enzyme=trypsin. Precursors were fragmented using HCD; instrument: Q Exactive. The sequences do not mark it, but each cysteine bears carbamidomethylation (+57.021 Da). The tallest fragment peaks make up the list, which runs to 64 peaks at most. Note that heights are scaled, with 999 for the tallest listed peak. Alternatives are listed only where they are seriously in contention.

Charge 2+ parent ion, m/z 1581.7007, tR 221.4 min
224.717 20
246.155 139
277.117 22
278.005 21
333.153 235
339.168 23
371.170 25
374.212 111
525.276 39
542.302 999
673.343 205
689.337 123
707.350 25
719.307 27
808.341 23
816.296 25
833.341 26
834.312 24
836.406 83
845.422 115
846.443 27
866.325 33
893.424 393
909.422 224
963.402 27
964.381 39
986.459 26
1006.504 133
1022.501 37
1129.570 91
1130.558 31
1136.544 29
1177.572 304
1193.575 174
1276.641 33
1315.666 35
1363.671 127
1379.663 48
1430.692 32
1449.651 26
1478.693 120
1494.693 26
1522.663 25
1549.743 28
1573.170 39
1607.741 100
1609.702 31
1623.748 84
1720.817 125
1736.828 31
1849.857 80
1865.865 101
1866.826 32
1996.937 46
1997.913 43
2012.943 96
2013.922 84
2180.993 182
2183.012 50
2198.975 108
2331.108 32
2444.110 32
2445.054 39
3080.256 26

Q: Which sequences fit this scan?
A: {"NAFVGDDGGM(ox)WFELEDSVGNIGFM(ox)PAQAR": 0.95, "NAFVGDDGGMW(ox)FELEDSVGNIGFM(ox)PAQAR": 0.05}

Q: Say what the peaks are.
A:
| m/z | ion |
|---|---|
| 246.155 | y2 |
| 277.117 | internal-FE |
| 333.153 | b3 |
| 374.212 | y3 |
| 525.276 | y5-NH3 |
| 542.302 | y5 |
| 689.337 | y6 |
| 833.341 | b9 |
| 836.406 | y7 |
| 893.424 | y8 |
| 1006.504 | y9 |
| 1177.572 | y11 |
| 1276.641 | y12 |
| 1363.671 | y13 |
| 1478.693 | y14 |
| 1573.170 | precursor-NH3 2+ |
| 1607.741 | y15 |
| 1720.817 | y16 |
| 1849.857 | y17 |
| 1996.937 | y18 |
| 2183.012 | y19 |
| 2444.110 | y22 |

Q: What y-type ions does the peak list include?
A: y2, y3, y5, y6, y7, y8, y9, y11, y12, y13, y14, y15, y16, y17, y18, y19 and y22.

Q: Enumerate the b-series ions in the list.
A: b3 and b9.

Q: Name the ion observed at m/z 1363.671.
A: m/z 1363.671 is identified as y13, representing the last 13 residues (SVGNIGFMPAQAR), charge 1+.

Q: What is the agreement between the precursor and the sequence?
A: Since the calculated m/z is 1581.7002, the error works out to +0.3 ppm.